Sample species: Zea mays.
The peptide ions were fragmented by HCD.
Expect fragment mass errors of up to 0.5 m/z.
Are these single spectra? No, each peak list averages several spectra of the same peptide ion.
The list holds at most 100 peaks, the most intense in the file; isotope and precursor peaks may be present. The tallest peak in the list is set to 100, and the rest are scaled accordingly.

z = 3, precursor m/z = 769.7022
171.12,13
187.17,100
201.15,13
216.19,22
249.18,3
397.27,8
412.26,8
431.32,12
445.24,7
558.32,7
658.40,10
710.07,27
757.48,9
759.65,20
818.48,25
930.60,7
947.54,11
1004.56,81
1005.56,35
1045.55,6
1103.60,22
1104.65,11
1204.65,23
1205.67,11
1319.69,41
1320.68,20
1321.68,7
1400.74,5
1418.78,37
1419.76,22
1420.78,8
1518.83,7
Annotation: a2 = 187.17; y10 = 1004.56; y13 = 1319.69; y14 = 1418.78; y10 iso1 = 1005.56; y14++ = 710.07; y8 = 818.48; y12 or b11 = 1204.65; b10 or y11 = 1103.60; y14 iso1 = 1419.76; y15++ = 759.65; y13 iso1 = 1320.68; y2-NH3 = 201.15; y5 = 431.32; y9 = 947.54; b4-H2O = 412.26; b8++ = 445.24; b20++ = 1045.55; y14-H2O = 1400.74
Leading candidate: DVNTC[Carbamidomethyl]SLVVDTVGEYHSGVGAK
ID confidence: near certain
Modified residues: carbamidomethylation on C5
Formula: C97H155N27O36S
Monoisotopic mass: 2306.0849 Da
Order not fixed by the main ion series: D1-L7, D10-V12, Y15-S17, G18-G20, A21-K22